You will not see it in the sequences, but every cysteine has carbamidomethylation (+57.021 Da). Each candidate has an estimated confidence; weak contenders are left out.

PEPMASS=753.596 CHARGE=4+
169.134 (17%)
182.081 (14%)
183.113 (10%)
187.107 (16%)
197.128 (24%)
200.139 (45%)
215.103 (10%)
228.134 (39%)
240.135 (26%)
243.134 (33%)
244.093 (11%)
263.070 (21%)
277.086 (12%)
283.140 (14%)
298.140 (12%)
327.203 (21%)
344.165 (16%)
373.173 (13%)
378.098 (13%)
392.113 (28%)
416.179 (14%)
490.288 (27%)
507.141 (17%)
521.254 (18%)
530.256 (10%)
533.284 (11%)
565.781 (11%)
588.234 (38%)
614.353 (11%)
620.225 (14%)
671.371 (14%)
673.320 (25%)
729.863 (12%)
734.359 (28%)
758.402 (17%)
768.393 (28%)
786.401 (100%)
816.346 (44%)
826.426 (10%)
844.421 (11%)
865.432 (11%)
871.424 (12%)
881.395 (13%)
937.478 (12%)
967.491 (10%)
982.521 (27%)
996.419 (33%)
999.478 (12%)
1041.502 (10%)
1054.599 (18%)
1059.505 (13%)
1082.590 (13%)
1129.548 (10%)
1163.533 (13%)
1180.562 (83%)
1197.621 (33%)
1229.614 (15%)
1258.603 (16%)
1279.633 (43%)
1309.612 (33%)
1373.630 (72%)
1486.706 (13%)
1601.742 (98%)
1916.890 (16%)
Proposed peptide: DGKDKELPVM[Oxidation]EDIDLSDVDM[Oxidation]DEKTEL (99%)
Molecular formula: C124H203N29O53S2
Observed mass: 3010.355 Da
Labelled peaks: 243.134: y(2)-H2O | 283.140: b(3)-H2O | 344.165: int. PVM[Oxidation] | 373.173: int. DKE | 378.098: int. DM[Oxidation]D | 392.113: int. M[Oxidation]ED | 416.179: b(4) | 490.288: y(4) | 507.141: int. DM[Oxidation]DE | 588.234: int. PVM[Oxidation]ED | 673.320: b(6) | 734.359: y(6) | 758.402: a(7) | 768.393: b(7)-H2O | 786.401: b(7) | 881.395: y(7) | 982.521: b(9) | 996.419: y(8) | 999.478: b(18)-H2O++ | 1129.548: b(10) | 1258.603: b(11) | 1373.630: b(12) | 1486.706: b(13) | 1601.742: b(14) | 1916.890: b(17)

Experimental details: Sample origin: Caenorhabditis elegans. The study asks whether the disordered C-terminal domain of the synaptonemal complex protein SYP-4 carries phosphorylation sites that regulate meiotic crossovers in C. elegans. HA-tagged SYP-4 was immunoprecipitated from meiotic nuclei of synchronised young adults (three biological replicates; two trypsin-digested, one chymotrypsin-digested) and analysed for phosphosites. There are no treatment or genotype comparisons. Conditions of this sample: strain: syp-4::ha(ie29); gfp::cosa-1(meIs8); genotype: HA-tagged SYP-4, GFP-tagged COSA-1; material: meiotic nuclei from germline; time: young adult (48 hours after L1); medium: peptone-enriched nematode growth medium with E. coli OP50; treatment: bait: anti-HA antibody (SYP-4::HA); extract: anti-HA immunoprecipitation, in-gel digestion. The protease used was chymotrypsin.